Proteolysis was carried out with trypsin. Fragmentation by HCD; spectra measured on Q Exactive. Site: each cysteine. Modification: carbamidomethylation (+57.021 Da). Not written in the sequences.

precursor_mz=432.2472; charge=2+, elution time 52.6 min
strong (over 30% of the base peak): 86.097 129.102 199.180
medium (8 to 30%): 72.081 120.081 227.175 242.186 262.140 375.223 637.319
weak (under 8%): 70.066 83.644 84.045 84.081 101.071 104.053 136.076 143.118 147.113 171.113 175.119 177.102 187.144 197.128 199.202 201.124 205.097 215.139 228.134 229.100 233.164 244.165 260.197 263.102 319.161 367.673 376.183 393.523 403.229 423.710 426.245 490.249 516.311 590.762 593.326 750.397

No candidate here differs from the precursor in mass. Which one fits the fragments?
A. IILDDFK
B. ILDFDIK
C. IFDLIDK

Answer: B, ILDFDIK. A count of matched b and y ions gives 5 for A, 7 for B and 5 for C.

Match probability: 90%
Interpreted peaks: y1 at 147.113 | y2 at 260.197 | y3 at 375.223 | y5 at 637.319 | y5^2+ at 319.161 | y6 at 750.397 | b2 at 227.175 | y1-H2O at 129.102 | y2-H2O at 242.186 | a2 at 199.180 | internal-DF at 263.102 | internal-LDF at 376.183 | immonium K-NH3 at 84.081 | immonium L/I at 86.097 | immonium F at 120.081